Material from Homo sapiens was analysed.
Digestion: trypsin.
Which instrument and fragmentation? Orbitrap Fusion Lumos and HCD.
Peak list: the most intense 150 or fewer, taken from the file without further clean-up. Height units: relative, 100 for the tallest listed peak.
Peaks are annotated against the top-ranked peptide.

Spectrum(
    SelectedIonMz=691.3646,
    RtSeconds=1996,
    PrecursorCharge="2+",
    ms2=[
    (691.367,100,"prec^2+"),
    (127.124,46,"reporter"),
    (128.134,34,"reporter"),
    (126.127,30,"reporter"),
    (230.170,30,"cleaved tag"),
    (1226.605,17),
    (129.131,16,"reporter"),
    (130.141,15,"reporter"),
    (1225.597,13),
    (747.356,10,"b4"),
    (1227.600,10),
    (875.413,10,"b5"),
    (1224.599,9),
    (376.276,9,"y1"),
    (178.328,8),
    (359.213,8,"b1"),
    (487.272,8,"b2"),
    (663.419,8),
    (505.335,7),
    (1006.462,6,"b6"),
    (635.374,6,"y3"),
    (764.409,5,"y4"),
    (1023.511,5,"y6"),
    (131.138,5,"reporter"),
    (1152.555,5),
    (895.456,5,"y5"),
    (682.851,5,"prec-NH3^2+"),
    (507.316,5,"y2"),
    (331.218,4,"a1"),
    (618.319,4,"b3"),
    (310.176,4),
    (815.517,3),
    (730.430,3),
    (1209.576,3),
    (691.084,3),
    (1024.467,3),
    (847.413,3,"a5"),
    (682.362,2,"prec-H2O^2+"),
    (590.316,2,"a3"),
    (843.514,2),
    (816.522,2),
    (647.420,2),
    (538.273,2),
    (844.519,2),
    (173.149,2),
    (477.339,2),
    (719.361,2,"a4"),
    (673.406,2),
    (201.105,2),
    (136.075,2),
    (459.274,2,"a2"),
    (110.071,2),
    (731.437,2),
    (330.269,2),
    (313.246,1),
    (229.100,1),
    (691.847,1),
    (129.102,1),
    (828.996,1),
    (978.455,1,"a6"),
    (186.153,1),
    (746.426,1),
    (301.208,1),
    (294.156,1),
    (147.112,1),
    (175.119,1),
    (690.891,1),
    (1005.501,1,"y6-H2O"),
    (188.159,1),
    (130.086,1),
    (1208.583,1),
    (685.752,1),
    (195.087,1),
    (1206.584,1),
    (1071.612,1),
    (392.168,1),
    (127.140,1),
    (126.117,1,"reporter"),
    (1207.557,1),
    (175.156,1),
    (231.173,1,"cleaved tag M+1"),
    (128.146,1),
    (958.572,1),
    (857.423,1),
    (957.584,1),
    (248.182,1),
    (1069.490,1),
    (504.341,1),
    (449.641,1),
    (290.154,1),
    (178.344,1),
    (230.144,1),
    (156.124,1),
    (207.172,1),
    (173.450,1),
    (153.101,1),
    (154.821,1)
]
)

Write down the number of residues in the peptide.
Its length is 7 residues.

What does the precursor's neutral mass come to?
From (m/z − 1.00728) × 2 we get 1380.715 Da.

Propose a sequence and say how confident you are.
(+229.16)-EQMEQMK(+229.16) (0.99)

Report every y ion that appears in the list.
y1, y2, y3, y4, y5 and y6.

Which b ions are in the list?
b1, b2, b3, b4, b5 and b6.

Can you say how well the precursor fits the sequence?
Since the calculated m/z is 691.3646, the error works out to 0.0 ppm.

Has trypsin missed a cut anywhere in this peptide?
Zero missed sites.